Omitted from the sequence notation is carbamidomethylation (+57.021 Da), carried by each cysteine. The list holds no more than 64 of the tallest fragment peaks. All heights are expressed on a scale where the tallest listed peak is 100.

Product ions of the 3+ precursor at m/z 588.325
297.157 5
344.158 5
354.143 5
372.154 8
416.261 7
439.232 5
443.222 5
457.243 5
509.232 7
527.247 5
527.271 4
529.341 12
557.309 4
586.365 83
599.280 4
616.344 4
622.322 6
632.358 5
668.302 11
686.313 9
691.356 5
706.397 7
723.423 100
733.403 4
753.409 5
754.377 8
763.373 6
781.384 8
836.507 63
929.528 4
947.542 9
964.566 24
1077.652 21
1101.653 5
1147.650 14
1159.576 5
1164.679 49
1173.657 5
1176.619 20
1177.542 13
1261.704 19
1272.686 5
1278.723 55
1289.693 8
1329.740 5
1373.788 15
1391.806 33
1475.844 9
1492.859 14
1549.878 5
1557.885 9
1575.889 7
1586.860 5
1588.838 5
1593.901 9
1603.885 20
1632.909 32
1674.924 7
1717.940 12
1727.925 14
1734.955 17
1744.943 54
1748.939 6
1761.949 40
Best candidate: no peptide assigned
Measured neutral mass: 1761.953 Da

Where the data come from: The analysed material came from Mus musculus. Digestion protease: trypsin. The mass spectrometer was timsTOF Pro. Note that fragments of known charge are reported as if singly charged.